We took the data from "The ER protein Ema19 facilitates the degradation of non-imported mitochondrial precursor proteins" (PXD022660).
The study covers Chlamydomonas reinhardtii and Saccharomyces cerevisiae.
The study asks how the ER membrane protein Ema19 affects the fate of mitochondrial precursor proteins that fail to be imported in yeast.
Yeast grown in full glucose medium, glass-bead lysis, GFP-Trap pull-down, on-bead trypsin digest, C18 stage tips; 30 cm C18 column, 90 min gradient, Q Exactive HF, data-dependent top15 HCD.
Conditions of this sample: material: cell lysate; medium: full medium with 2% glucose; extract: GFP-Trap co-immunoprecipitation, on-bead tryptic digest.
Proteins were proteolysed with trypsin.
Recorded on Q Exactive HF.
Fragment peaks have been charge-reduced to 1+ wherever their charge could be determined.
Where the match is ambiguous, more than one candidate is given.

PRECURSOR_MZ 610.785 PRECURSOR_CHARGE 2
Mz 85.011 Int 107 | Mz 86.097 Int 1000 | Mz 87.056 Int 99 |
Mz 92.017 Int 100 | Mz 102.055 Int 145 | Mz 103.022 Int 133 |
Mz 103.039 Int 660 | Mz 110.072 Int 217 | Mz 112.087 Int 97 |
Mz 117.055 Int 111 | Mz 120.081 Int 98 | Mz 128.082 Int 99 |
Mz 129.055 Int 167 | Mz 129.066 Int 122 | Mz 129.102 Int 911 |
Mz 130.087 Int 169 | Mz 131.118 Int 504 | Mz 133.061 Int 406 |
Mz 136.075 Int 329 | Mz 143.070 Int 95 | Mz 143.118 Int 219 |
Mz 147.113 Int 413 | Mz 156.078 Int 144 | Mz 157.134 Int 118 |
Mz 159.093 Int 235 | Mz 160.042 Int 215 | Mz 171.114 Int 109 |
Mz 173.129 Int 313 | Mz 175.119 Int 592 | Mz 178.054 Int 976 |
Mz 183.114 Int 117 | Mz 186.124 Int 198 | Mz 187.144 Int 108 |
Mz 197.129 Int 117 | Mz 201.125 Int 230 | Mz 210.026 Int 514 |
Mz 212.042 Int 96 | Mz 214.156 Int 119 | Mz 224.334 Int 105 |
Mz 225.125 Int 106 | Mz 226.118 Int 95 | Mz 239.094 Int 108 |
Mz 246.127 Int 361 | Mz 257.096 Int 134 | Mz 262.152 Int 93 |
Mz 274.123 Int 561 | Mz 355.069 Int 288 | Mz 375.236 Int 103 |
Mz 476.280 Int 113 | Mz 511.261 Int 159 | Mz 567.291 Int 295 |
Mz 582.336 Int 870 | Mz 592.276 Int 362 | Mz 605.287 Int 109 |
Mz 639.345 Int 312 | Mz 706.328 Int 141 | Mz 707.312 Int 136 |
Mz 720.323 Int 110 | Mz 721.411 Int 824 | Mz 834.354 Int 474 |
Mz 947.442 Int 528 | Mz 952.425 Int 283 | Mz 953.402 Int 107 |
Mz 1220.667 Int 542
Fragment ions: L/I immonium 86.10, y1-H2O 129.10, b2 274.12, y8 947.44, y7 834.35, y1 147.11, a2 246.13, y1-NH3 130.09, E immonium 102.06, y6 720.32, y5 605.29, N immonium 87.06
Candidate peptides: {"LC[Carbamidomethyl]LNDNENTK": "99%"}
Modified residues: carbamidomethylation on C2
Monoisotopic mass: 1219.5503 Da
Intensity explained: 28%
Cleavages seen: 5 of 9
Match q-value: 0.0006
Protein: Importin subunit beta-5 (KAP114, P53067)
Residues: 97-106
Protein's organism: Saccharomyces cerevisiae